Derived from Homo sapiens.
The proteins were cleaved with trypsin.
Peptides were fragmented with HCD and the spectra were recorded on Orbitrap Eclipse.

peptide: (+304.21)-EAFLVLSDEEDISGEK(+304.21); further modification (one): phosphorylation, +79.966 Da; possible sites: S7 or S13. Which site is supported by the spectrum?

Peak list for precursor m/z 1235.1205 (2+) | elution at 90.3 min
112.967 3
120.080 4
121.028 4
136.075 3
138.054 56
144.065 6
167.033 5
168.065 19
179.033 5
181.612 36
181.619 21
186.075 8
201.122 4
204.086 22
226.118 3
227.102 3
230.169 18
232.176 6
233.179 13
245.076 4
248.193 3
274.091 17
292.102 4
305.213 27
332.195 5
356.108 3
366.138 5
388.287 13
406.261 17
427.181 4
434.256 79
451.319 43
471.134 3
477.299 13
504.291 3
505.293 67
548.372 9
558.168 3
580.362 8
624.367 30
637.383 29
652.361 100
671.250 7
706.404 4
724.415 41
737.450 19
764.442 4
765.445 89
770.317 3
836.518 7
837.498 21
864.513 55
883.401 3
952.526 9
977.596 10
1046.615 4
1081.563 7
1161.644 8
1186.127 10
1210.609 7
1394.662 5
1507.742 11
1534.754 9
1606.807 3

The modified site is S7, giving (+304.21)-EAFLVLS(+79.97)DEEDISGEK(+304.21). The observation of y4 at 724.415, y5 at 837.498 and y6 at 952.526 is consistent with S7 and inconsistent with S13.

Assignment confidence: firm
Annotated peaks:
652.361  b3
765.445  b4
434.256  b1
505.293  b2
864.513  b5
451.319  y1
724.415  y4
624.367  a3
637.383  y3
305.213  cleaved tag
837.498  y5
737.450  a4
406.261  a1
477.299  a2
1507.742  y11-H3PO4
977.596  b6
1186.127  prec-H3PO4(2+)
1534.754  b11-H3PO4
952.526  y6
580.362  y2
1161.644  b8-H3PO4
1210.609  y8
1081.563  y7
836.518  a5
332.195  internal-AFL
1394.662  y10-H3PO4
706.404  y4-H2O
201.122  internal-IS
1046.615  b7-H3PO4
120.080  imm F
245.076  internal-DE
1606.807  y12-H3PO4